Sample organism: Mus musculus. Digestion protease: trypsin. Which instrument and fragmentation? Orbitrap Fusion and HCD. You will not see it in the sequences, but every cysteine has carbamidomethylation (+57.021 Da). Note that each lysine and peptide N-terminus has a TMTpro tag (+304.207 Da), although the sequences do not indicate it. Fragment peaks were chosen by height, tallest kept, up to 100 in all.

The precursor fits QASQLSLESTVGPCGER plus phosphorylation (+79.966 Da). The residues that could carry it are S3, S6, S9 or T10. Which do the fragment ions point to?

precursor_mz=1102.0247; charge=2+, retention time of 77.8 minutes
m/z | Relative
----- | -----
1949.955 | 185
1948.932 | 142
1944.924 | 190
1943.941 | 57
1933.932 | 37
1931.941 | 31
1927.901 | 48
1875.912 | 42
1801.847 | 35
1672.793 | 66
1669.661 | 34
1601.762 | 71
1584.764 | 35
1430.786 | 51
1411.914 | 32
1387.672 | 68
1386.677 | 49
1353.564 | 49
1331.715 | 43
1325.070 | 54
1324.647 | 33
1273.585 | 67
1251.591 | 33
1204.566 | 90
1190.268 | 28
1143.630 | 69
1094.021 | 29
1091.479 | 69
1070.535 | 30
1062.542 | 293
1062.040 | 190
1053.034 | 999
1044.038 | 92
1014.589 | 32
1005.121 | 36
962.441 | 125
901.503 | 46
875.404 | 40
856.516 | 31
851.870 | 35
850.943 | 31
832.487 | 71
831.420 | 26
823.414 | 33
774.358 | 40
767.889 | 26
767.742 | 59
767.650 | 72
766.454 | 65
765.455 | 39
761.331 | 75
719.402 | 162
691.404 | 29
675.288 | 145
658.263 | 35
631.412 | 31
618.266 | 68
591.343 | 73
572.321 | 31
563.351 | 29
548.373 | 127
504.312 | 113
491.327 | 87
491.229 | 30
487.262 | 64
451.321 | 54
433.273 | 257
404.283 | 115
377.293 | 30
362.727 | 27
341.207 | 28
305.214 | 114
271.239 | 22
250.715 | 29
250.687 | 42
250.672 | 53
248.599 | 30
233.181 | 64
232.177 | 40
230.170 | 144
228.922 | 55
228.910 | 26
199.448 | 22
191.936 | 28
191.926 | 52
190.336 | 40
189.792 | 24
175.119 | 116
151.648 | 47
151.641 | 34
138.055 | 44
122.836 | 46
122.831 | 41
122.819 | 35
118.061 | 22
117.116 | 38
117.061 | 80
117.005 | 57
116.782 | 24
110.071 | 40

Fits S6, not S3: b3 at 591.343, b4 at 719.402 and b5 at 832.487. What is seen for y9 at 962.441, y10 at 1091.479 and y11 at 1204.566 fits S6 and does not fit S9. Placement on S6 fits y9 at 962.441, y10 at 1091.479 and y11 at 1204.566; placement on T10 does not. The modification sits at S6, so the peptide is QASQLS[Phospho]LESTVGPCGER.

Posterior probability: 0.99
Interpreted peaks:
175.119: y1
305.214: intact tag
433.273: b1
504.312: b2
563.351: a3
591.343: b3
618.266: y5
658.263: y6-17
675.288: y6
691.404: a4
719.402: b4
774.358: y7
832.487: b5
875.404: y8
901.503: b6-98
962.441: y9
1014.589: b7-98
1053.034: precursor-98^2+
1091.479: y10
1143.630: b8-98
1204.566: y11
1273.585: y12-98
1331.715: b10-98
1353.564: y12-18
1386.677: y13-98
1387.672: y13-98 iso1
1430.786: b11-98
1601.762: y15-98
1672.793: y16-98